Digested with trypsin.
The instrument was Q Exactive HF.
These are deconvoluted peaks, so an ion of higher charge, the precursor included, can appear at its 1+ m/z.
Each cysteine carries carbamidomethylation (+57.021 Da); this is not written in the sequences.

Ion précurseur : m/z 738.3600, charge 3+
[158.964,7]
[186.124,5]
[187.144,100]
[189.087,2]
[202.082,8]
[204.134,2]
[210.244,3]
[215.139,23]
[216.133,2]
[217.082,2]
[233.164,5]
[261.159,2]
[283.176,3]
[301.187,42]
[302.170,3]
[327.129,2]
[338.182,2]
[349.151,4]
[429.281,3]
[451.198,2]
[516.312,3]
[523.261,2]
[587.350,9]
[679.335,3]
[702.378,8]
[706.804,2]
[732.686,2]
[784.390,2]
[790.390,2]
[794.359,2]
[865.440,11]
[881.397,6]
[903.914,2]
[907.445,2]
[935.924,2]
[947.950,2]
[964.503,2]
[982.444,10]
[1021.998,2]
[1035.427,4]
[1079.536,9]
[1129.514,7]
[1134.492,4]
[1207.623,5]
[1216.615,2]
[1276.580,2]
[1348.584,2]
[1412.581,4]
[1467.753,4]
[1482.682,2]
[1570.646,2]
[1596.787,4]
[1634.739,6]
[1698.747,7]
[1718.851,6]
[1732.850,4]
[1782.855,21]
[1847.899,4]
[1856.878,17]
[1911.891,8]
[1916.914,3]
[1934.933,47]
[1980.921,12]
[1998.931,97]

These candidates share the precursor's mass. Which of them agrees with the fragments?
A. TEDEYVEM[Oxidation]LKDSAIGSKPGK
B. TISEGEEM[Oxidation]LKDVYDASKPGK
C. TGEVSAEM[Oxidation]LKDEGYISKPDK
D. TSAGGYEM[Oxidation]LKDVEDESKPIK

Answer: B

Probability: 99%
Fragment ions:
204.134: y2 +GK
301.187: y3 +P
429.281: y4 +K
516.312: y5 +S
587.350: y6 +A
702.378: y7 +D
865.440: y8 +Y
964.503: y9 +V
1079.536: y10 +D
1207.623: y11 +K
1467.753: y13 +M[Oxidation]L
1596.787: y14 +E
1782.855: y16 +GE
1911.891: y17 +E
1998.931: y18 +S
215.139: b2 +TI
302.170: b3 +S
186.124: y2-H2O
283.176: y3-H2O
790.390: y14-NH3(2+)
1718.851: y16-CH4SO
1847.899: y17-CH4SO
1934.933: y18-CH4SO
1980.921: y18-H2O
187.144: a2
732.686: p-NH3(3+)
189.087: int. SE-CO
216.133: int. SK
217.082: int. SE